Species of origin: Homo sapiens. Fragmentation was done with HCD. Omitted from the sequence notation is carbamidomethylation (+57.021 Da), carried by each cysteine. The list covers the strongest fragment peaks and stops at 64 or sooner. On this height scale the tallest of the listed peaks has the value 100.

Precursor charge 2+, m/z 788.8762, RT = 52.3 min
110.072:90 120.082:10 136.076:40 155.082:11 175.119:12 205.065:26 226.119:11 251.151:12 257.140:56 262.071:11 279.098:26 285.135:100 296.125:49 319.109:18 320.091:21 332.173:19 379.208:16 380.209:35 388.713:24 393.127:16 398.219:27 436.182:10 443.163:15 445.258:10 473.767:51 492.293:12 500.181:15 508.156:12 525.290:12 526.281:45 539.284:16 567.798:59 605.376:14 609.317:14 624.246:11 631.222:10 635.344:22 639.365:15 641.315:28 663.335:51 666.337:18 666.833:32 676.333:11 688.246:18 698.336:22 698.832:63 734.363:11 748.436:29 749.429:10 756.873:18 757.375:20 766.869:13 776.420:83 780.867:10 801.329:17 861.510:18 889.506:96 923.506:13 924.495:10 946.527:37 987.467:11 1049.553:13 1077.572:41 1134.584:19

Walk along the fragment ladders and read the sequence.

Precursor at m/z 788.8762 and 2+, hence neutral mass 1575.738 Da.

Reading from the C-terminal end, the y series starts at water plus a proton (19.018):
y2 296.125: +277.107 = a gap consistent with N + Y
y3 443.163: +147.038 = M(+15.99)
y4 500.181: +57.018 = G
y5 631.222: +131.041 = M
y6 688.246: +57.024 = G
y7 801.329: +113.083 = L/I
Spacing between the final y ion and MH+: 775.42 = a stretch that the mass alone does not identify

For the b series, read from the N-terminus and start from a proton (1.007):
b2 285.135: +284.128 = a gap consistent with F + H
b3 398.219: +113.084 = L/I
b4 526.281: +128.062 = Q
b5 663.335: +137.054 = H
b6 776.420: +113.085 = L/I
b7 889.506: +113.086 = L/I
b8 946.527: +57.021 = G
b9 1077.572: +131.045 = M
b10 1134.584: +57.012 = G
From: last b ion; to: whole peptide (MH+ - H2O); difference: 424.15 = a stretch that the mass alone does not identify

So far the sequence reads [gap 284.128]LQHLLGMGM[+15.9949][gap 277.107], with masses in place of the unread parts. Mass does not tell L from I, so L stands for either.

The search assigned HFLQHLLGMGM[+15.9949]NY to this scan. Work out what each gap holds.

- HF: calculated 284.127, observed 284.128
- NY: calculated 277.106, observed 277.107
Peptide mass: 1575.733 Da (calculated).

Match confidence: secure
Annotation:
110.07,immonium H
120.08,immonium F
136.08,immonium Y
205.07,int(GM[+15.9949])
251.15,int(HL)
257.14,a2
279.10,y2-NH3
285.14,b2
296.13,y2
319.11,int(GM[+15.9949]N)
379.21,int(LQH)
380.21,b3-H2O
388.71,b6++
393.13,int(GMGM[+15.9949])
398.22,b3
436.18,y4-CH4SO
443.16,y3
445.26,b7++
473.77,b8++
492.29,int(LQHL)
500.18,y4
526.28,b4
539.28,b9++
567.80,b10++
624.25,y6-CH4SO
631.22,y5
635.34,a5
641.32,b11++
663.34,b5
688.25,y6
698.34,b12++
756.87,prec-CH4SO++
757.38,prec-CH4SO++ iso1
776.42,b6
801.33,y7
861.51,a7
889.51,b7
946.53,b8
987.47,y9-CH4SO
1077.57,b9
1134.58,b10